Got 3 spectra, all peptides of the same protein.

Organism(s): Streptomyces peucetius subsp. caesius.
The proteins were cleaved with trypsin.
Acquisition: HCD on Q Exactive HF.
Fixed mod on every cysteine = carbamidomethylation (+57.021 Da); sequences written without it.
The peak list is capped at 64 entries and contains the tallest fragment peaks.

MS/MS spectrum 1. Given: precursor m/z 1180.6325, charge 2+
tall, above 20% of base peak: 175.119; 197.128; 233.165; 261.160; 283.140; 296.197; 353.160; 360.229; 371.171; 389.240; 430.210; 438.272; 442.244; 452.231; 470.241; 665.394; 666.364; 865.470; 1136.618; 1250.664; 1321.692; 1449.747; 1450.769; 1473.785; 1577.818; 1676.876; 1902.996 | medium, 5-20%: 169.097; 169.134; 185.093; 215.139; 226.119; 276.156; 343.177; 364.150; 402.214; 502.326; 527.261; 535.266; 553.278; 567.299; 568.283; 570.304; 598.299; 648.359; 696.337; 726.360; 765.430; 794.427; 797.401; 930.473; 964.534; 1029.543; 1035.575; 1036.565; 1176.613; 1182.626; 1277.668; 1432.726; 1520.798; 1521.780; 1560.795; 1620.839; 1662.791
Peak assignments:
  276.156 y2 +EK
  389.240 y3 +L
  502.326 y4 +I
  665.394 y5 +Y
  794.427 y6 +E
  865.470 y7 +A
  964.534 y8 +V
  1035.575 y9 +A
  1136.618 y10 +T
  1250.664 y11 +N
  1321.692 y12 +A
  1449.747 y13 +Q
  1520.798 y14 +A
  1577.818 y15 +G
  1676.876 y16 +V
  215.139 b2 +LT
  648.359 y5-NH3
  1432.726 y13-NH3
  1560.795 y15-NH3
  197.128 b2-H2O
  296.197 b3-H2O
  666.364 b6-H2O
  765.430 b7-H2O
  343.177 internal WVG
  353.160 internal PSW-H2O
  364.150 internal AEY
  371.171 internal PSW
  430.210 internal SWVG
  470.241 internal VPSW
  527.261 internal PSWVG
  598.299 internal PSWVGA
Interpretation: LTVPSWVGAQANTAVAEYILEK
P(correct): 99%

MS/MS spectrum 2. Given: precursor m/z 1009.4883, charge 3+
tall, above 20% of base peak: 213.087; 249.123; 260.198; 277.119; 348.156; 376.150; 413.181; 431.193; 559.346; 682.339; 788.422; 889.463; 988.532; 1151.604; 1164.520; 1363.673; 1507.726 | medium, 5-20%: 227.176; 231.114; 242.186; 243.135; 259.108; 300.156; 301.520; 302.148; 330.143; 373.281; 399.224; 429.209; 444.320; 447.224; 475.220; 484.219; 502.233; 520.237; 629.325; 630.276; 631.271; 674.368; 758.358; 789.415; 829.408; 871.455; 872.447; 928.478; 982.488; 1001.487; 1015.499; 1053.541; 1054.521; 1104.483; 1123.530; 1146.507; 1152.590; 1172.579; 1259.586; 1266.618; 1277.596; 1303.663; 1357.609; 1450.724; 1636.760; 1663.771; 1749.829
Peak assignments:
  260.198 y2 +IK
  373.281 y3 +I
  444.320 y4 +A
  559.346 y5 +D
  674.368 y6 +D
  788.422 y7 +N
  889.463 y8 +T
  988.532 y9 +V
  1151.604 y10 +Y
  1266.618 y11 +D
  1363.673 y12 +P
  682.339 y12^2
  1450.724 y13 +S
  1507.726 y14 +G
  1636.760 y15 +E
  1749.829 y16 +L
  277.119 b2 +EF
  348.156 b3 +A
  520.237 b5 +TA
  1164.520 b12
  1277.596 b13 +I
  1663.771 b17
  242.186 y2-H2O
  871.455 y8-H2O
  872.447 y8-NH3
  259.108 b2-H2O
  330.143 b3-H2O
  431.193 b4-H2O
  502.233 b5-H2O
  631.271 b6-H2O
  1146.507 b12-H2O
  1259.586 b13-H2O
  249.123 a2
  213.087 internal PD
  227.176 internal IL
  243.135 internal EI
  300.156 internal GEI
  376.150 internal PDY
  475.220 internal PDYV
Interpretation: EFATAESGGKGEILEGSPDYVTNDDAIIK
P(correct): 99%

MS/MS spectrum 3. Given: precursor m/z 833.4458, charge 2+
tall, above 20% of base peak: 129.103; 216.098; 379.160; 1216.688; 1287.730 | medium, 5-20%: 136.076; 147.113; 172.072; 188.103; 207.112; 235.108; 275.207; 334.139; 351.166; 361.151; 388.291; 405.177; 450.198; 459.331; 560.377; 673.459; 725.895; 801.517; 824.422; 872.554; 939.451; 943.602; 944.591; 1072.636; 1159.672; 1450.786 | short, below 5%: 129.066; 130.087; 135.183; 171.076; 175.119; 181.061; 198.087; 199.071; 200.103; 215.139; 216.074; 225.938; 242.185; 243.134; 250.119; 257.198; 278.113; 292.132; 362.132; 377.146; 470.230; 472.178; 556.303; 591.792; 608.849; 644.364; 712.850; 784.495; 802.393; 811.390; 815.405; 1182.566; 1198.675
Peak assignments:
  147.113 y1 +K
  275.207 y2 +K
  388.291 y3 +I
  459.331 y4 +A
  560.377 y5 +T
  673.459 y6 +I
  801.517 y7 +Q
  872.554 y8 +A
  943.602 y9 +A
  1072.636 y10 +E
  1159.672 y11 +S
  1216.688 y12 +G
  608.849 y12^2
  1287.730 y13 +A
  644.364 y13^2
  1450.786 y14 +Y
  725.895 y14^2
  216.098 b2 +TN
  379.160 b3 +Y
  450.198 b4 +A
  129.103 y1-H2O
  130.087 y1-NH3
  257.198 y2-H2O
  784.495 y7-NH3
  1198.675 y12-H2O
  198.087 b2-H2O
  199.071 b2-NH3
  361.151 b3-H2O
  362.132 b3-NH3
  188.103 a2
  351.166 a3
  129.066 internal AG
  200.103 internal AQ
  207.112 internal YA-CO
  215.139 internal IT
  235.108 internal YA
  242.185 internal IK
  250.119 internal NY-CO
  278.113 internal NY
  136.076 Imm-Y
Interpretation: TNYAGSEAAQITAIKK
P(correct): 99%

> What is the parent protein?
ABC transporter substrate-binding protein (OGH68_22465, A0ABY6IB75).

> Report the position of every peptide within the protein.
LTVPSWVGAQANTAVAEYILEK (48-69), EFATAESGGKGEILEGSPDYVTNDDAIIK (156-184), TNYAGSEAAQITAIKK (192-207).

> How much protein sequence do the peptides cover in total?
Covered: 67 of 324 residues = 21%.